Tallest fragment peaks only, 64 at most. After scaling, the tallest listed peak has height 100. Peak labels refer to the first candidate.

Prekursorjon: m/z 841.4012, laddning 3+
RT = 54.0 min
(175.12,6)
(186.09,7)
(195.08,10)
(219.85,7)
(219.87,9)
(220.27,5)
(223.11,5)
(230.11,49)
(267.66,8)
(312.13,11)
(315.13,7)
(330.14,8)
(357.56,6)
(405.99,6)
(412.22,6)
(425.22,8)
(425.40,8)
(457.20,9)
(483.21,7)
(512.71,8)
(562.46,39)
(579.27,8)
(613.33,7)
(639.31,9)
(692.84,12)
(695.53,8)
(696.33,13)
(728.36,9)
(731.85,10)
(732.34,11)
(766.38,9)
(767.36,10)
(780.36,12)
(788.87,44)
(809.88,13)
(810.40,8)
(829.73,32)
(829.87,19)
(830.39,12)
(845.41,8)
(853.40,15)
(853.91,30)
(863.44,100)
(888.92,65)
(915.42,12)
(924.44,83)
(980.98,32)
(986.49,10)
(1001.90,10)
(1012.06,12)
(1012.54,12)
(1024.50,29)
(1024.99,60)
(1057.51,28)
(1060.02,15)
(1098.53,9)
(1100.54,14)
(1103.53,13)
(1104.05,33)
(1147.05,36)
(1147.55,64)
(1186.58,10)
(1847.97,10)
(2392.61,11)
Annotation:
924.44 y18²⁺
888.92 y17²⁺
1147.55 y23²⁺ M+1
1024.99 y20²⁺ M+1
230.11 b2
1147.05 y23²⁺
980.98 y19²⁺
853.91 y16²⁺ M+1
1024.50 y20²⁺
1057.51 y10
1060.02 y21²⁺
853.40 y16²⁺
809.88 y15²⁺
1103.53 y22²⁺
692.84 y13²⁺
915.42 y18-H2O²⁺
457.20 b5-H2O
728.36 y14²⁺
Rank 1: TQSSASLAASYAAQQHPQAAASYRG
Chance of being right: 90%
Not ruled out: none found
Formula: C106H164N34O38
Monoisotopic mass: 2521.1946 Da
Precursor error: -5.1 ppm
Explained intensity: 48%
Taxon: Homo sapiens

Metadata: Origin (species): Homo sapiens. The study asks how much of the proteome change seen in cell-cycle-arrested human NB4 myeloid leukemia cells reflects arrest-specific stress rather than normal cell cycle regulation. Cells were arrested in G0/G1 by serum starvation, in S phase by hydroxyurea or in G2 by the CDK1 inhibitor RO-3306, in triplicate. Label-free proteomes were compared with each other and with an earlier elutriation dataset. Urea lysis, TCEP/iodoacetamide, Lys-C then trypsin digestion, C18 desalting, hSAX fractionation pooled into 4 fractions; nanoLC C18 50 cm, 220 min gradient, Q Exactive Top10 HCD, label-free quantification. Spectra were acquired by HCD fragmentation.